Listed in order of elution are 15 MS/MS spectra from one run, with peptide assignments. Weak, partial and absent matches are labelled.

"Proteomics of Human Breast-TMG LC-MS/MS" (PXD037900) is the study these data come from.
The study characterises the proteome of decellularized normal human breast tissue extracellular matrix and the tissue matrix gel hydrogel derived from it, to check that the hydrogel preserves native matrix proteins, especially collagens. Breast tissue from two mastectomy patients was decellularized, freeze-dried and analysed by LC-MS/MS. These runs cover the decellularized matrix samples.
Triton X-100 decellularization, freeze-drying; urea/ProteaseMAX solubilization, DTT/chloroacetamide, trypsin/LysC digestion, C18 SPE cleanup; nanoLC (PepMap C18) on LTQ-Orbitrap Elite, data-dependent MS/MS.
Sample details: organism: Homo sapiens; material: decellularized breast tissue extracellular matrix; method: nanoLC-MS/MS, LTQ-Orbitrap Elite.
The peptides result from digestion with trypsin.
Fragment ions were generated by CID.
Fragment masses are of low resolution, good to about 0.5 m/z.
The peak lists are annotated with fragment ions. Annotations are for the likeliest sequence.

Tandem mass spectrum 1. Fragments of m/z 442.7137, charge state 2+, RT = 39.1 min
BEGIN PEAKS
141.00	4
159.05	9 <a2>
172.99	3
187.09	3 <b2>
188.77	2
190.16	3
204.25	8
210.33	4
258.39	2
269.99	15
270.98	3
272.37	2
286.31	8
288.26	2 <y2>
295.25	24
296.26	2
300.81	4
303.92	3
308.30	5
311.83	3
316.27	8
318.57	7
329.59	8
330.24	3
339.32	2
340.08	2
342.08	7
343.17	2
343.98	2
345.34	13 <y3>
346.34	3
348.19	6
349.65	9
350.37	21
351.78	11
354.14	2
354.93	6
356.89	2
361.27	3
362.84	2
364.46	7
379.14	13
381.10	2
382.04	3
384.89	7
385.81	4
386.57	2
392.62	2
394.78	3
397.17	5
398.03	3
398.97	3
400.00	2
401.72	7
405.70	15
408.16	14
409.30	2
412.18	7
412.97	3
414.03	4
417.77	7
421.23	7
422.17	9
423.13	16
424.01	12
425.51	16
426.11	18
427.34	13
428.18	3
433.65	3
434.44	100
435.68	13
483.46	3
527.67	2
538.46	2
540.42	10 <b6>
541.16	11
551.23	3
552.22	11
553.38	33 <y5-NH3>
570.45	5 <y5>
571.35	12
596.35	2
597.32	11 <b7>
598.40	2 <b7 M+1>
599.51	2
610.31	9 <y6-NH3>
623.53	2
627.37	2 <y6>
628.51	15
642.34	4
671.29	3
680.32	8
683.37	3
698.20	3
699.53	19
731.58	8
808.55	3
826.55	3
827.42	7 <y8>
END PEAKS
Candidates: {"GEAGPQGP[Oxidation]R": "possible, 60%", "none of these": "possible, 40%"}

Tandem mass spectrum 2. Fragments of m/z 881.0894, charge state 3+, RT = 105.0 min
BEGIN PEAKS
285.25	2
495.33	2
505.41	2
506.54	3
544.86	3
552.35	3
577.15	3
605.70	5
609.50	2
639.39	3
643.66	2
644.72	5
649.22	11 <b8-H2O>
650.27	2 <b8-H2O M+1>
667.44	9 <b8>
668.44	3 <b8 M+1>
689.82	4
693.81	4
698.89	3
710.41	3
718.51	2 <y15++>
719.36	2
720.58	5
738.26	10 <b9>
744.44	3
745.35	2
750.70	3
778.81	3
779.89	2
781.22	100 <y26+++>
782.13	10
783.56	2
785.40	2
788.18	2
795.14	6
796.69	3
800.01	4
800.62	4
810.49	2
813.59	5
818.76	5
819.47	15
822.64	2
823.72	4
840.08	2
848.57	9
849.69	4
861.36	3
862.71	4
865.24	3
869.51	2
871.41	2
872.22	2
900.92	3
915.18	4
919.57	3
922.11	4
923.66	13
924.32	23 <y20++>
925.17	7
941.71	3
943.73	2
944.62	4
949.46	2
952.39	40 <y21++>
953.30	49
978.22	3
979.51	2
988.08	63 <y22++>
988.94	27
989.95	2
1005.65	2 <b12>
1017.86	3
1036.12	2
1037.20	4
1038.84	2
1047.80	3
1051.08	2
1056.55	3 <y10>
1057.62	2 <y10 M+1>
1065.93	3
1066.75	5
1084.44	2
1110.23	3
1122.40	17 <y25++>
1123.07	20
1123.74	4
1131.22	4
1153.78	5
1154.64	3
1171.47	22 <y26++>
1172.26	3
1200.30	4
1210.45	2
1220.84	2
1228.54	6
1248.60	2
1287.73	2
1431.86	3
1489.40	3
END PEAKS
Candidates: {"GEGGPP[Oxidation]GVAGPP[Oxidation]GGSGPAGPP[Oxidation]GP[Oxidation]QGVKGER": "unlikely, 35%", "none of these": "likely, 65%"}

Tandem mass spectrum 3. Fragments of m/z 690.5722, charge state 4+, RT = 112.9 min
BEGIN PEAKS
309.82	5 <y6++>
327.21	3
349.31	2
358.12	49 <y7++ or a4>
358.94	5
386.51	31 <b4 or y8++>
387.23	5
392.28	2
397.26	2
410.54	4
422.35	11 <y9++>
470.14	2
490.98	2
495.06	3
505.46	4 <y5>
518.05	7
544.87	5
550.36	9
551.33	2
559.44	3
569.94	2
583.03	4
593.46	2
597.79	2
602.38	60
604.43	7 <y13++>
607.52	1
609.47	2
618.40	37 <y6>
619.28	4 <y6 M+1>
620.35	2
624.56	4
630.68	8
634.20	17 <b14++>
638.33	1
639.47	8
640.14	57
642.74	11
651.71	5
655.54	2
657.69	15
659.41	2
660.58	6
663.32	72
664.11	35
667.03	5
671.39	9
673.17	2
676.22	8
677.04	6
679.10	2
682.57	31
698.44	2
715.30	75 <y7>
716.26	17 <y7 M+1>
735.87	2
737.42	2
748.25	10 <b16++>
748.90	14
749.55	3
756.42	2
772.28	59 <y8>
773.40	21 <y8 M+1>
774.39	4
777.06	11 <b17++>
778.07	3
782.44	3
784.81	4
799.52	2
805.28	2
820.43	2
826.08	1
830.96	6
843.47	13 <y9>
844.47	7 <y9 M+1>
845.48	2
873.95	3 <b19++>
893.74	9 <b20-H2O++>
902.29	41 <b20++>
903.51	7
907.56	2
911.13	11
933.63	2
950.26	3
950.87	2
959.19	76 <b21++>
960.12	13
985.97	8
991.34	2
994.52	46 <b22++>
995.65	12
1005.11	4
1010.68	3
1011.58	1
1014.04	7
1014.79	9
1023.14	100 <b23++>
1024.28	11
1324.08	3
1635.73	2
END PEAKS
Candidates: {"QGP[Oxidation]SGASGERGPP[Oxidation]GPMGPPGLAGPP[Oxidation]GESGR": "unlikely, 30%", "QGPSGASGERGP[Oxidation]P[Oxidation]GPMGPPGLAGPP[Oxidation]GESGR": "unlikely, 10%", "none of these": "possible, 60%"}

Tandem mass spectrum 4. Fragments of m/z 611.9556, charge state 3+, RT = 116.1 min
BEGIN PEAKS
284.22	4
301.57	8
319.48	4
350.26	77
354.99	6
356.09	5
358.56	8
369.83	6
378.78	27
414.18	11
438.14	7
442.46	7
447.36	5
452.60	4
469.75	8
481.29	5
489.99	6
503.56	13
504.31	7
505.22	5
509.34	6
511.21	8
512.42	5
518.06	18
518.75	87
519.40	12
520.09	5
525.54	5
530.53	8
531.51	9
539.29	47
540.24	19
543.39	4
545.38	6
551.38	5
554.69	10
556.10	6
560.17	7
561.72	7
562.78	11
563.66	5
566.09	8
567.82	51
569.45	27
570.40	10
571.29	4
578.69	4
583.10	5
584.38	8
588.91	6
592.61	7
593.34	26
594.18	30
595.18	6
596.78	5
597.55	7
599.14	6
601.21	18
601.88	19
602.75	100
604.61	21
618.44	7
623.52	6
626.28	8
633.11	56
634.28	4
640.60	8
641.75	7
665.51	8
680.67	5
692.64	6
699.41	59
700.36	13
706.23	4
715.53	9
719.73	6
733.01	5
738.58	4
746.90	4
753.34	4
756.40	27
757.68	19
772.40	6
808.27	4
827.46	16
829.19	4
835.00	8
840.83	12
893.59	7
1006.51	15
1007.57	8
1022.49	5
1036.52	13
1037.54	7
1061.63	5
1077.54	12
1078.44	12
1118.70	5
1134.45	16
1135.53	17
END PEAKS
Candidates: none found

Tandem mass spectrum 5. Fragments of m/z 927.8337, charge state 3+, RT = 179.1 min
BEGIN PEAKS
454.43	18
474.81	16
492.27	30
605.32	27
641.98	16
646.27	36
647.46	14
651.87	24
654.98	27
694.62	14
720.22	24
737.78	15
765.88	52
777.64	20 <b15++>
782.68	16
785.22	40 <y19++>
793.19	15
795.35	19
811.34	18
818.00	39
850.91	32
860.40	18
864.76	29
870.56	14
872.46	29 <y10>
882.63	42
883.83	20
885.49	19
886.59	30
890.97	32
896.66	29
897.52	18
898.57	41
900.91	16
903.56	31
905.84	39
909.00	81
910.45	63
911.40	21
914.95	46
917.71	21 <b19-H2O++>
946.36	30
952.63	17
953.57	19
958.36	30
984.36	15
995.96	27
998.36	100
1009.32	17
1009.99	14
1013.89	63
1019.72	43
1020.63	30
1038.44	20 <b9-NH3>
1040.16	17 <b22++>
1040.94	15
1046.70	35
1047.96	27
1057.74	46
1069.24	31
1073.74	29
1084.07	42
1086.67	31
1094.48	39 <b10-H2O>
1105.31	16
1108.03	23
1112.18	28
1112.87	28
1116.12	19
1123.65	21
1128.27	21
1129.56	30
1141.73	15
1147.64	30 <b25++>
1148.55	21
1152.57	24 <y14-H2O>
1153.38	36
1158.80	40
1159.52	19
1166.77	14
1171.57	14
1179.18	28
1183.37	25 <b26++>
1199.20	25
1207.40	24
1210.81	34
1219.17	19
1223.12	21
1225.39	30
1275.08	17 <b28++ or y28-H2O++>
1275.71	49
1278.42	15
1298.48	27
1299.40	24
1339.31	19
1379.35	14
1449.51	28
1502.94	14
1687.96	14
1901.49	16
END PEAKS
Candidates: {"NVVIDREQTGVGTIAGGAIGGIGSAAAIGR at M+1": "unlikely, 15%", "N[Deamidated]VVIDREQTGVGTIAGGAIGGIGSAAAIGR": "unlikely, 15%", "NVVIDREQ[Deamidated]TGVGTIAGGAIGGIGSAAAIGR": "unlikely, 5%", "none of these": "likely, 65%"}

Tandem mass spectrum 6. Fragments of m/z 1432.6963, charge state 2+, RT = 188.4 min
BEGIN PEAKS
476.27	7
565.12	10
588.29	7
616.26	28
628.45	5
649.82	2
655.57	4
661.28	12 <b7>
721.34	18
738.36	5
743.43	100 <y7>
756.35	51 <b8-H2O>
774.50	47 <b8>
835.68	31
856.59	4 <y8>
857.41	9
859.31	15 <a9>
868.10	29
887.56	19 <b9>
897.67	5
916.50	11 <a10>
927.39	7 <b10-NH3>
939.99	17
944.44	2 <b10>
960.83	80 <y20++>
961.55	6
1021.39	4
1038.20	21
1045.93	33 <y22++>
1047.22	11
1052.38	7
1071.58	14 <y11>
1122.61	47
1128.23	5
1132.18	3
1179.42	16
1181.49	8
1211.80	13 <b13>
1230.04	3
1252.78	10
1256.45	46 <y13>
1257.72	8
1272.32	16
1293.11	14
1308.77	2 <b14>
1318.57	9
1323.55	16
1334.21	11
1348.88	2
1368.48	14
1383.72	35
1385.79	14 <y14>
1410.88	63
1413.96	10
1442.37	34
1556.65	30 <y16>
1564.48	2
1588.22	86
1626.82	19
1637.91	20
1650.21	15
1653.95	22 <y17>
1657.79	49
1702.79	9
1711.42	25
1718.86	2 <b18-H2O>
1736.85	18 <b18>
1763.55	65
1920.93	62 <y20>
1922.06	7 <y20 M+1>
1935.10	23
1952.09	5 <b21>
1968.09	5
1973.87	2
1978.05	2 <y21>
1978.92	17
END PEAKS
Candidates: {"GFTGLQGLP[Oxidation]GPP[Oxidation]GPNGEQGSAGIP[Oxidation]GPFGPR": "possible, 60%", "GFTGLQGLP[Oxidation]GPP[Oxidation]GPNGEQGSAGIPGPFGP[Oxidation]R": "unlikely, 5%", "none of these": "unlikely, 35%"}

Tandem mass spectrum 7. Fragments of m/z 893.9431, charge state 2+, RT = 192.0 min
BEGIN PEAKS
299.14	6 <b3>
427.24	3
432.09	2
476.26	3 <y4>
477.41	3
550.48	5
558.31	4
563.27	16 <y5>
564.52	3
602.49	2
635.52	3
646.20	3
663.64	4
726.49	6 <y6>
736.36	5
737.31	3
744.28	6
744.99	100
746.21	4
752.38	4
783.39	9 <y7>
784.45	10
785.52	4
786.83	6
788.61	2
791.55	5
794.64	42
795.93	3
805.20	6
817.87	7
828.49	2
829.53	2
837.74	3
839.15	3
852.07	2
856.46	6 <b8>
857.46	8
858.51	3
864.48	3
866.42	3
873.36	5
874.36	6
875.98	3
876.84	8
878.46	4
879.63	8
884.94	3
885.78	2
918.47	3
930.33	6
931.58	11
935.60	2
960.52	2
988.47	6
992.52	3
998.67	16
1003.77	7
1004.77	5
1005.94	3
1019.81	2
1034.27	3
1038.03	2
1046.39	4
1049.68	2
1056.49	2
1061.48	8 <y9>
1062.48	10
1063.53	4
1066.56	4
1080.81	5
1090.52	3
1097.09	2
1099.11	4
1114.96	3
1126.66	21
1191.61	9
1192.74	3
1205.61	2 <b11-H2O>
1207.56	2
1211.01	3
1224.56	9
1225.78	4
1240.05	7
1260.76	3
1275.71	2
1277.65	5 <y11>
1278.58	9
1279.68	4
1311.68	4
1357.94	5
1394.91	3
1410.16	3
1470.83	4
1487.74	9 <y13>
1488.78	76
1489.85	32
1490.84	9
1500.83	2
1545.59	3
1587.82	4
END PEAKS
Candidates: {"AQVPLSEMFGYSTSLR at M+1": "probable, 90%"}
Elemental formula: C79H124N20O25S; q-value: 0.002

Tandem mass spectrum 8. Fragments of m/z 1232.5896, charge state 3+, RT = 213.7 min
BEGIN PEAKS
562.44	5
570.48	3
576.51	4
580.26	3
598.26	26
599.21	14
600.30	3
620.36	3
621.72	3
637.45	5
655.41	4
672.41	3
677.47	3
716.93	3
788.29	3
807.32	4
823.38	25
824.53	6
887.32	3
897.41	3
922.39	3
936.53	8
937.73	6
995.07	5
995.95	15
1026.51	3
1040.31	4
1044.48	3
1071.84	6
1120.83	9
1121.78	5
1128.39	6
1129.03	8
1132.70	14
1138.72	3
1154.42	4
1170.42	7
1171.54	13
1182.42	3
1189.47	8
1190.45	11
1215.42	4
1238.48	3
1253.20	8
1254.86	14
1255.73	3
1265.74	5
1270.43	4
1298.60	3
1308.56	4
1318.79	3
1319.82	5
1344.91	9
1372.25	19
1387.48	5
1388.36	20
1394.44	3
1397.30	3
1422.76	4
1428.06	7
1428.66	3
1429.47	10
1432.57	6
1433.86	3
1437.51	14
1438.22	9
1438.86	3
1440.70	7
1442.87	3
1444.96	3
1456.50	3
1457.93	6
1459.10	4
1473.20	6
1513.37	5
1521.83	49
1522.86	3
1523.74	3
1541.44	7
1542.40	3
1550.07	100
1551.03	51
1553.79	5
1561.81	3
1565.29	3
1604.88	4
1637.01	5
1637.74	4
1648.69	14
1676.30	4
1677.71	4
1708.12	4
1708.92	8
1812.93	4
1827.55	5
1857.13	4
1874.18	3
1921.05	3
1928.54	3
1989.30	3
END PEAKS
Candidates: unidentified

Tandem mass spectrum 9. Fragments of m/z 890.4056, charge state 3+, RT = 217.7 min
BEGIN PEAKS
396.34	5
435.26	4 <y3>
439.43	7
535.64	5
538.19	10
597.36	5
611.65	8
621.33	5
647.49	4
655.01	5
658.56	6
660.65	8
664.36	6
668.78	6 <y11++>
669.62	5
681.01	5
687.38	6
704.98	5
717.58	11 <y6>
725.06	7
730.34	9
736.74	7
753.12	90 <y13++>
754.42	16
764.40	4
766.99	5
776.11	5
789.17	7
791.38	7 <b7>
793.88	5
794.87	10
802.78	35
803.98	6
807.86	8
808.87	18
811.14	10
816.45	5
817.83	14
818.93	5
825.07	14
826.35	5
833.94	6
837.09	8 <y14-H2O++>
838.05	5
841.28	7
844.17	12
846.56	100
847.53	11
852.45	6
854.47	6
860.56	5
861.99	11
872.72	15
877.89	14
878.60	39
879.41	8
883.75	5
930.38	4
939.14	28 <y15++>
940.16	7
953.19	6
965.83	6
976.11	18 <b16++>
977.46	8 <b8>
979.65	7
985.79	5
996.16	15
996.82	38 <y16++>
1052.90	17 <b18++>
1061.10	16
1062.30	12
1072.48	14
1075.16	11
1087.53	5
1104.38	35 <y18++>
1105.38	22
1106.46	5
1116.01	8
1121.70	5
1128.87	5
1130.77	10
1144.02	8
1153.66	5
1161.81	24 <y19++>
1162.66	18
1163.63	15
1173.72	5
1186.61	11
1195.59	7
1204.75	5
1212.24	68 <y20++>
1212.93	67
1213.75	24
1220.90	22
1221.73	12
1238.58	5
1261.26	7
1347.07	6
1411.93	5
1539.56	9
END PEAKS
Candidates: {"LMTDSQDWWPADFGHYGPQFIR at M+2": "probable, 90%", "LMTDSQDWWPADFGHYGPQ[Deamidated]FIR at M+1": "unlikely, 5%"}
Elemental formula: C124H167N31O34S

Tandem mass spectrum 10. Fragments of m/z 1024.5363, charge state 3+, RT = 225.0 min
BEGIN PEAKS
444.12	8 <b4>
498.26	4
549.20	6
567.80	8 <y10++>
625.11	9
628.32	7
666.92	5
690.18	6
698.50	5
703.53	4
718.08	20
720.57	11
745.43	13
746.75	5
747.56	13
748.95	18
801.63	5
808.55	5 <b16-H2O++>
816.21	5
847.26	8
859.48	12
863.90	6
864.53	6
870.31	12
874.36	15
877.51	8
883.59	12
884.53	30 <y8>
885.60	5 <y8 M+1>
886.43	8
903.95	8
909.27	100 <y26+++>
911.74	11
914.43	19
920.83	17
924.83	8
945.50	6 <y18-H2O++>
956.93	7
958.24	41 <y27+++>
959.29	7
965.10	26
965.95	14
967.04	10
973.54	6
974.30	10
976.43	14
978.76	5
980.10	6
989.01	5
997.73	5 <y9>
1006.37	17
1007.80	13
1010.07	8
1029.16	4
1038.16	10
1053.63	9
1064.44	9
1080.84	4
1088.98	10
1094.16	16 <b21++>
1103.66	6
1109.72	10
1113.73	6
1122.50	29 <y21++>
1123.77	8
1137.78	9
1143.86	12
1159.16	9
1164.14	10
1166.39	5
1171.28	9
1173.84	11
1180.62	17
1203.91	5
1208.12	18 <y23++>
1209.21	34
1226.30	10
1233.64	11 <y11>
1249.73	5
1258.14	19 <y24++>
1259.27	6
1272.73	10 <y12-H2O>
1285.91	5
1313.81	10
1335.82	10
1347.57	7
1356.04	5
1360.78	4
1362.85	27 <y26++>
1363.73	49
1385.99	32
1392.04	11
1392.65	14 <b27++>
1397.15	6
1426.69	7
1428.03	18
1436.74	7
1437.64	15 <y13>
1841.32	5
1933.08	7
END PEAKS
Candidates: {"AQFPLVGDPTHALTNAFGVHIPEEGLALR at M+1": "likely, 75%", "AQFPLVGDPTHALTN[Deamidated]AFGVHIPEEGLALR": "unlikely, 10%", "none of these": "unlikely, 15%"}

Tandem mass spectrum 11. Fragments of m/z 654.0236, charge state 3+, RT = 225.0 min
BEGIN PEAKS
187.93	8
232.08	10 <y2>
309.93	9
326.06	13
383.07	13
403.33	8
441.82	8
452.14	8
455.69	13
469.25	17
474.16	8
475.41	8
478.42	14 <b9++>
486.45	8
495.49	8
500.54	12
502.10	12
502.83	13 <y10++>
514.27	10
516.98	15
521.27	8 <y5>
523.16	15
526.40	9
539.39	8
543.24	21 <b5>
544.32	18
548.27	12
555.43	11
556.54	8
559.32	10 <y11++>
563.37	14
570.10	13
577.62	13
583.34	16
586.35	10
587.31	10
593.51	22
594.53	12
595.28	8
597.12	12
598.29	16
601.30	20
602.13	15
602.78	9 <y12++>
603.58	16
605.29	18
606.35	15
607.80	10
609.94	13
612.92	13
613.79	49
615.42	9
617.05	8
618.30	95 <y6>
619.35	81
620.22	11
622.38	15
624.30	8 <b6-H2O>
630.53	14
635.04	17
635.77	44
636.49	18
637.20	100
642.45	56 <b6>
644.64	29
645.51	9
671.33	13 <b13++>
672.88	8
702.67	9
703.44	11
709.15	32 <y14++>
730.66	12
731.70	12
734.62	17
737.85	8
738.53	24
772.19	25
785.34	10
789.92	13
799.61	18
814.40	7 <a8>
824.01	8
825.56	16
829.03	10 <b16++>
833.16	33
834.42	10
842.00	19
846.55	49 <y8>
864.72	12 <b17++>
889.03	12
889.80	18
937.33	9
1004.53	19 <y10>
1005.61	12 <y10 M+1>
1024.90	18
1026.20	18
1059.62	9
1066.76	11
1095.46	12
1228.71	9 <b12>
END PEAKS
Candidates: {"LDNTVVLSISADLPFAAGR at M+1": "confident, 99%"}
Elemental formula: C87H143N23O28; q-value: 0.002

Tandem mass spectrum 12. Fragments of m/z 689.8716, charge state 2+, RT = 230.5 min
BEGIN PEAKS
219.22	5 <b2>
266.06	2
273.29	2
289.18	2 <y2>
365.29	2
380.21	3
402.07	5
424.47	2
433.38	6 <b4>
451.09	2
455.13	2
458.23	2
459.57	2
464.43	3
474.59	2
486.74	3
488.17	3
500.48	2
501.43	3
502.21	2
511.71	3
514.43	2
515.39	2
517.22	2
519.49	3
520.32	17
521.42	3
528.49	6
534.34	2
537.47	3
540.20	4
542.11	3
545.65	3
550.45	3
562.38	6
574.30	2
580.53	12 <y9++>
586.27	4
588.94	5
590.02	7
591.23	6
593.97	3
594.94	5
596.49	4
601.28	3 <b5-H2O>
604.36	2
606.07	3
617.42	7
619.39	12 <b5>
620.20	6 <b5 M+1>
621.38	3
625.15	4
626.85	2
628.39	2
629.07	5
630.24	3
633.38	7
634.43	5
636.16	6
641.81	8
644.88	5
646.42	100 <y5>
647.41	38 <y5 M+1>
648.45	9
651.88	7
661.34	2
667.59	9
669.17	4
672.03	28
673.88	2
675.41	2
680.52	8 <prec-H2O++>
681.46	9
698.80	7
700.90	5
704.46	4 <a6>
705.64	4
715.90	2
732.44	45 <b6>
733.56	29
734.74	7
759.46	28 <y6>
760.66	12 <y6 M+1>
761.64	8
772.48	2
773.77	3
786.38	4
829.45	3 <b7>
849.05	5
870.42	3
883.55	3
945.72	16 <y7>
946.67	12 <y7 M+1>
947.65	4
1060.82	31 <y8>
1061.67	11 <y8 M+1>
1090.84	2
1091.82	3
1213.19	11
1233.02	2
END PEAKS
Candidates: {"FAVDWLPFLNR at M+1": "confident, 99%"}
Elemental formula: C68H96N16O15; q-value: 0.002

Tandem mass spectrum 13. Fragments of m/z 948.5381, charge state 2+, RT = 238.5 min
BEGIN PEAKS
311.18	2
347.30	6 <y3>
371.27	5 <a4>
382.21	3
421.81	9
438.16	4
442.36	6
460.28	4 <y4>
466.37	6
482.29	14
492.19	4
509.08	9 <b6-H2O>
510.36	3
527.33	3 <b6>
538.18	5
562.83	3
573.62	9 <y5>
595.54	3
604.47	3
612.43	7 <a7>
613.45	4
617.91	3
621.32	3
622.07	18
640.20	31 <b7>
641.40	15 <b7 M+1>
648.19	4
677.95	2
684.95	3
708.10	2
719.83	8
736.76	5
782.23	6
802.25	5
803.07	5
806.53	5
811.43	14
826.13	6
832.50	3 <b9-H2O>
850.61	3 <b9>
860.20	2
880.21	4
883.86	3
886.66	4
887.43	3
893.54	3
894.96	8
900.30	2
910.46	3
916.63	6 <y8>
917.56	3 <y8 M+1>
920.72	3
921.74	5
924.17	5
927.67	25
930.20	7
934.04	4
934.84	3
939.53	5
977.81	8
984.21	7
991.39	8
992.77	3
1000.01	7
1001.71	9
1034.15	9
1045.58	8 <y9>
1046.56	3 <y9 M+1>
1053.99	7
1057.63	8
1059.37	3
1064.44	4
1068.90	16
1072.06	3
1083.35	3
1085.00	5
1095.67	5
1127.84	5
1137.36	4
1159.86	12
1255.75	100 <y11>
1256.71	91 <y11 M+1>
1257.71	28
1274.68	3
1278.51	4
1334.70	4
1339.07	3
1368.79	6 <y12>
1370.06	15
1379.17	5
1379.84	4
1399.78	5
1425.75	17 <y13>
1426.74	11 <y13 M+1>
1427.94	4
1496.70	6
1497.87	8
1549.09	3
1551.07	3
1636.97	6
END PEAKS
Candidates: {"LGDLAGLPIEEVDLLSLK at M+1": "confident, 99%"}
Elemental formula: C86H147N19O28; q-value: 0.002

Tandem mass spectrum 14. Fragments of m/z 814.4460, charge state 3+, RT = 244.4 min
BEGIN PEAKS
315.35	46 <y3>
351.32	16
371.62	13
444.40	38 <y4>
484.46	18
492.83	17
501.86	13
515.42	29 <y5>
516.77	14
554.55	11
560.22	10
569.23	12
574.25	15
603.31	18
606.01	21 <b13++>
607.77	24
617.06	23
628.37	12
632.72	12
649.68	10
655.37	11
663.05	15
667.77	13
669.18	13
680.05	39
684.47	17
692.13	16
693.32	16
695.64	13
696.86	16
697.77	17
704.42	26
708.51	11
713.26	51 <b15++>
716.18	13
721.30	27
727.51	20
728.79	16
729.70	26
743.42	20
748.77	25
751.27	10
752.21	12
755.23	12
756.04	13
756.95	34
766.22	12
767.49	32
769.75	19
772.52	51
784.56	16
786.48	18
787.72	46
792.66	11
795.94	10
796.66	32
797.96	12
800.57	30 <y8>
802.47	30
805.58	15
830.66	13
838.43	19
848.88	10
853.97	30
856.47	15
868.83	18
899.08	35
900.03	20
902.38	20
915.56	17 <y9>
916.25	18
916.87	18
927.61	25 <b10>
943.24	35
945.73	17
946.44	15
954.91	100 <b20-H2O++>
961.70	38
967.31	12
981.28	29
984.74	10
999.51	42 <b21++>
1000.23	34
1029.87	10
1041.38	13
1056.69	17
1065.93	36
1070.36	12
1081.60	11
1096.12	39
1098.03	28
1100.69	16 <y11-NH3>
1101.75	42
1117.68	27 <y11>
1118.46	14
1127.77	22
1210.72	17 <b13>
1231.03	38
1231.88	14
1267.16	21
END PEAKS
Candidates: {"TALQNAASVAGLILTTDATIAEAPK at M+1": "confident, 99%"}
Elemental formula: C106H182N28O37; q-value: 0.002

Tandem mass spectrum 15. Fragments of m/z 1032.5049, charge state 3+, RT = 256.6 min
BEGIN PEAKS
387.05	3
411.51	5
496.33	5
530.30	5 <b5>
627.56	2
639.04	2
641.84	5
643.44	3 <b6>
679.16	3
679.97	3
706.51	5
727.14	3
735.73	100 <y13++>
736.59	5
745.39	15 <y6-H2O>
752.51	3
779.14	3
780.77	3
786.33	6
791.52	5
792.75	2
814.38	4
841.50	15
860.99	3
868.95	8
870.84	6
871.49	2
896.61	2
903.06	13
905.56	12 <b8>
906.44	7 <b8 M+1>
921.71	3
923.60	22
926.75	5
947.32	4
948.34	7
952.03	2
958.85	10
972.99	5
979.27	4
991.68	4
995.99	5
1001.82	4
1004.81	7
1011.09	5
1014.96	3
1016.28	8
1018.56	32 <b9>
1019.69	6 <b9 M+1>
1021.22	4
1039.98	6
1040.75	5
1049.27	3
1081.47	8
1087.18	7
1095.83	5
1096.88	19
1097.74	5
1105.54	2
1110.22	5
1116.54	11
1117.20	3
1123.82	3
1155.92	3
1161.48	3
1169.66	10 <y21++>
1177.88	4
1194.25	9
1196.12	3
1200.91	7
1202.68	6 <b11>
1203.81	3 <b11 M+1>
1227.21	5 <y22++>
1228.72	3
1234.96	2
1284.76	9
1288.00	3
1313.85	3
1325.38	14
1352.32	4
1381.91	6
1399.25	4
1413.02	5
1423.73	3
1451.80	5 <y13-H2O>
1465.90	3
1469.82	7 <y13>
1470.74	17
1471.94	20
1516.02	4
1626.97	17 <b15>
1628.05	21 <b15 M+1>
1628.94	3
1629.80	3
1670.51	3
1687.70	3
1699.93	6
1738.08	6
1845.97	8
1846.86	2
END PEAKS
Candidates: {"MLDAVIDFLPSPVDIPPVQGIDENDEEK": "probable, 90%"}
Elemental formula: C137H215N31O48S